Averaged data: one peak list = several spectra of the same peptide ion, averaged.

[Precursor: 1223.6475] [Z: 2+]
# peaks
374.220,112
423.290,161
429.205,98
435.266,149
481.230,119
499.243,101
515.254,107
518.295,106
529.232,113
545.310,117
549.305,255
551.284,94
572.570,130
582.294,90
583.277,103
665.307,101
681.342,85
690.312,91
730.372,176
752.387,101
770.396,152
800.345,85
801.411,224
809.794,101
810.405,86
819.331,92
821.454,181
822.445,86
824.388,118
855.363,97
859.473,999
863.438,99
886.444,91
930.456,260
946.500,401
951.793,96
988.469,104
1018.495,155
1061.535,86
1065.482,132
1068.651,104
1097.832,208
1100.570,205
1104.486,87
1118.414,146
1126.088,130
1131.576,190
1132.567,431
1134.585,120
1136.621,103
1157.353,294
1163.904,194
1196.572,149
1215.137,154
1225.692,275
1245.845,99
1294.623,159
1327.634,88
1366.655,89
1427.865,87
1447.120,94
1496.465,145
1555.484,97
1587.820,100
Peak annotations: y3 at 435.266 | y4 at 549.305 | y7 at 859.473 | y8 at 946.500 | y9 at 1132.567 | y20^2 at 1131.576 | b5 at 545.310 | b7 at 730.372 | b8 at 801.411 | b9 at 930.456 | b11 at 1100.570 | b15 at 1587.820 | b4-NH3 at 429.205 | precursor-NH3^2 at 1215.137
Possible peptides:
1. ALFNVGQAEGLTIWSPNVNIFR, very strong, 99%
PTMs: none
Theoretical neutral mass: 2445.2805 Da
Bonds covered: 11 of 21
Residues the ladder does not order: A1-L2, F3-V5, G6-Q7, G10-L11, T12-I13, P16-V18, I20-R22

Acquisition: Taxon: Zea mays. Fragmentation type: CID.